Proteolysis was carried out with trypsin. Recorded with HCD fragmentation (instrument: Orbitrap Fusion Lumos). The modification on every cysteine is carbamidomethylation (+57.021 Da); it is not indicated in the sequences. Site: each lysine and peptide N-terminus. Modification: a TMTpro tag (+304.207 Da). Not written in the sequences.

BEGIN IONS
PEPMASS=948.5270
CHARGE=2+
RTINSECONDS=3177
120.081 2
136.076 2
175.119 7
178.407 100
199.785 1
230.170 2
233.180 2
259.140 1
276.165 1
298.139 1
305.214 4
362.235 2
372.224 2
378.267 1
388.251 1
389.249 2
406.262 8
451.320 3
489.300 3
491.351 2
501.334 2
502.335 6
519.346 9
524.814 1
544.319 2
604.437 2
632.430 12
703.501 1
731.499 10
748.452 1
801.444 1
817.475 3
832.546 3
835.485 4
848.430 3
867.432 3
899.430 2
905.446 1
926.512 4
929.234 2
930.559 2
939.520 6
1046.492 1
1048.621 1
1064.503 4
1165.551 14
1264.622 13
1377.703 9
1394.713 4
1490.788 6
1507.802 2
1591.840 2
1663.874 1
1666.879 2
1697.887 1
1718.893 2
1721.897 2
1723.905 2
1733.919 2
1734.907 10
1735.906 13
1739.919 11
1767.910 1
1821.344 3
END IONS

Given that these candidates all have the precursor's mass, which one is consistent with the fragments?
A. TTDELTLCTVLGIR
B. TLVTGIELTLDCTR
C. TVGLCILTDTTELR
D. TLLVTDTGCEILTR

Answer D: TLLVTDTGCEILTR. Matched b and y fragment ions: 4 for A, 7 for B, 4 for C and 18 for D.

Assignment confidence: near certain, 99%
Explained peaks: 175.119 [y1]; 276.165 [y2]; 389.249 [y3]; 502.335 [y4]; 848.430 [y7]; 1064.503 [y9]; 1165.551 [y10]; 1264.622 [y11]; 1377.703 [y12]; 1490.788 [y13]; 406.262 [b1]; 519.346 [b2]; 632.430 [b3]; 731.499 [b4]; 832.546 [b5]; 1048.621 [b7]; 1394.713 [b10]; 1507.802 [b11]; 259.140 [y2-NH3]; 372.224 [y3-NH3]; 1046.492 [y9-H2O]; 501.334 [b2-H2O]; 378.267 [a1]; 491.351 [a2]; 604.437 [a3]; 703.501 [a4]; 939.520 [precursor-H2O^2]; 305.214 [intact tag]